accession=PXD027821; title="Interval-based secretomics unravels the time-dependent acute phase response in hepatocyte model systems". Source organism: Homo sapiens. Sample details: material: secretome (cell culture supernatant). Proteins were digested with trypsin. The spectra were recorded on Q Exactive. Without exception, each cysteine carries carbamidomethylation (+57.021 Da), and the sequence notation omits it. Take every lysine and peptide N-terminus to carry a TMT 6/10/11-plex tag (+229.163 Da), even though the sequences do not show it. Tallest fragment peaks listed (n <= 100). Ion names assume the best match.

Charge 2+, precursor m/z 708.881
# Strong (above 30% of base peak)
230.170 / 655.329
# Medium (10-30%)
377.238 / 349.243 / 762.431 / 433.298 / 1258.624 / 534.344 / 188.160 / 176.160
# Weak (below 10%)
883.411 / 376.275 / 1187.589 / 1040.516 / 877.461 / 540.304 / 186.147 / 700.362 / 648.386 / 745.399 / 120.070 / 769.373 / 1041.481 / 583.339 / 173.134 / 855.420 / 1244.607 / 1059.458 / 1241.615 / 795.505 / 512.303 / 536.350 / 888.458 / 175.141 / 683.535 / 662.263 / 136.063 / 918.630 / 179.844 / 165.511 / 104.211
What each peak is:
- y1 +K, 376.28
- y2 +G, 433.30
- y3 +T, 534.34
- y4 +N, 648.39
- y5 +N, 762.43
- y6 +D, 877.46
- y7 +Y, 1040.52
- b1 +F, 377.24
- b2 +Y, 540.30
- b3 +D, 655.33
- b4 +N, 769.37
- b5 +N, 883.41
- b7 +TG, 1041.48
- y5-NH3, 745.40
- a1, 349.24
- a2, 512.30
- a5, 855.42
- parent-NH3++, 700.36
- cleaved tag, 230.17
Peptide candidates:
1. FYDNNTGK | 0.99
Modified residues: only the fixed ones
Formula: C58[13C]8H99N13[15N]2O19
Cleavages seen: 7 of 7
From protein: Striatin (STRN, O43815)
Residues whose order the peaks leave open: none